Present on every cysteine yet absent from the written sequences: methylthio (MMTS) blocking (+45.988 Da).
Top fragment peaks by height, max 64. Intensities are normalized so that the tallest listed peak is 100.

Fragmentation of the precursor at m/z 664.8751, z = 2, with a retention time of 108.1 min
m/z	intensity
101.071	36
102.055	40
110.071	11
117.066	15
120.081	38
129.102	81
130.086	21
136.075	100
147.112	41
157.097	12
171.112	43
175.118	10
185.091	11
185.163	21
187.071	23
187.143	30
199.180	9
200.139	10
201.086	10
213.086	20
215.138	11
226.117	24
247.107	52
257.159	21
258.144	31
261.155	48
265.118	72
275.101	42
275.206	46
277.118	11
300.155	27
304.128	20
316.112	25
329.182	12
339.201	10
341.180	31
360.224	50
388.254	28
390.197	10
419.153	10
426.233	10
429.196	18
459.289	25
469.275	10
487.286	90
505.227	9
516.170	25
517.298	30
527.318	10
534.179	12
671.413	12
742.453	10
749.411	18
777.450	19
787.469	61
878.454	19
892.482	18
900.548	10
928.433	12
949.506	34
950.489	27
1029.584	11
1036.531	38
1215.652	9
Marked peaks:
- 147.112: y1+
- 261.155: y2+
- 360.224: y3+
- 459.289: y4+
- 787.469: y7+
- 900.548: y8+
- 1029.584: y9+
- 1215.652: y11+
- 171.112: b2+
- 300.155: b3+
- 429.196: b4+
- 129.102: y1-H2O+
- 130.086: y1-NH3+
- 316.112: int(GEE)
- 329.182: int(ITN)
- 102.055: E immonium
Best candidate: LGEEITNLVVNK (0.99)
Chemical formula: C58H101N15O20
Precursor mass error: +0.7 ppm
Explained intensity: 31%
Source protein: NADPH-dependent diflavin oxidoreductase 1 (TAH18, Q12181)
Position in protein: 557-568

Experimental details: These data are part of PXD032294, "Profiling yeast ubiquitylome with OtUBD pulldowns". This one is from Saccharomyces cerevisiae. The sample: material: whole cell lysate, affinity pulldown eluate; medium: YPD; time: mid-exponential phase. Enzyme: trypsin. Measured on Q Exactive.